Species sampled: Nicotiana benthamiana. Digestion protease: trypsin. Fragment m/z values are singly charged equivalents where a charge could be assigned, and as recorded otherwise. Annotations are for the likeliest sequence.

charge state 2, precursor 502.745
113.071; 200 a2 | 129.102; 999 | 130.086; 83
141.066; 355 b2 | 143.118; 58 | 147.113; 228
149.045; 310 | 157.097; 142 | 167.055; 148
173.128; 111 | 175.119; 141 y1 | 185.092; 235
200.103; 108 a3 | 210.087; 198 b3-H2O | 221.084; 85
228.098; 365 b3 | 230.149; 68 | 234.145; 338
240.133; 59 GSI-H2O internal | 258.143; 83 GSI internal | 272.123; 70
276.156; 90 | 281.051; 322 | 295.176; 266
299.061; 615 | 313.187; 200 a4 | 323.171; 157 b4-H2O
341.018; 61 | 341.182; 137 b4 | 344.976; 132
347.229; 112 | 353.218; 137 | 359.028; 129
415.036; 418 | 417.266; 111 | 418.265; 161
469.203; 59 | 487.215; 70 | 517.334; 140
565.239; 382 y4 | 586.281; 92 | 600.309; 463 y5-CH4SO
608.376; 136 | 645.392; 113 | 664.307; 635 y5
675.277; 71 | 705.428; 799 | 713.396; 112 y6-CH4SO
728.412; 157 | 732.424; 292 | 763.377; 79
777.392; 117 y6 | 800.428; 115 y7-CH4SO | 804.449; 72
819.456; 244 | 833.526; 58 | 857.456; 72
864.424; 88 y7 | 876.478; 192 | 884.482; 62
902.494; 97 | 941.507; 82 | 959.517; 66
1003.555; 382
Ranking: {"[Delta:H(2)C(2)]-GGSIVNEM[Oxidation]R": 0.85}
Mods: an acetaldehyde adduct on the N-terminus and oxidation on M8
Share of listed intensity explained: 31%
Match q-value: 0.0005
Observed mass: 1003.475 Da
Residues whose order the peaks leave open: G1-G2, N6-M8